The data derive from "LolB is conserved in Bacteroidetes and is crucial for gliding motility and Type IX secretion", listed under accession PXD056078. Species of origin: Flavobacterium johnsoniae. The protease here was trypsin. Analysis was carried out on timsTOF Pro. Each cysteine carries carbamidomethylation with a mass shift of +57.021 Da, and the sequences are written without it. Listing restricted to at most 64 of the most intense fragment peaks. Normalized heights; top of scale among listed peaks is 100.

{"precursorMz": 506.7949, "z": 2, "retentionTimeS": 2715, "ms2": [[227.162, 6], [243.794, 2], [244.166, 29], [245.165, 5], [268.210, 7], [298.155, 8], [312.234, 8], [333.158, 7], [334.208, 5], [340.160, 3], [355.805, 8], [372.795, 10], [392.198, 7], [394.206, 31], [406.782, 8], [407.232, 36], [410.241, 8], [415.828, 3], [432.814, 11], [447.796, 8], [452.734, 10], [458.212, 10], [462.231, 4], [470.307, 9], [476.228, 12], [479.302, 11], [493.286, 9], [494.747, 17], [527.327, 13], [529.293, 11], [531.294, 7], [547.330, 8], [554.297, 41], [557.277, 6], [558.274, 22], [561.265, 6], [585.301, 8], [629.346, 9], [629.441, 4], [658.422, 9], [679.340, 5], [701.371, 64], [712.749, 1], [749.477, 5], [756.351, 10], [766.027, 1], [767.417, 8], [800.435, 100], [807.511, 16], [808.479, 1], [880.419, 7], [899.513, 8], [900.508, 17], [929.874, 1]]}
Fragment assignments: y2 244.166; b3 312.234; y3 407.232; int. FFY 458.212; int. VVFF 493.286; y4 554.297; int. VFFY 557.277; y5 701.371; y6 800.435; y7 899.513
Interpretation: LVVFFYPK (confident)
Mods: none; Molecular formula: C54H77N9O10; Theoretical neutral mass: 1011.5793 Da; Mass error: -4.0 ppm; Matched intensity: 46%; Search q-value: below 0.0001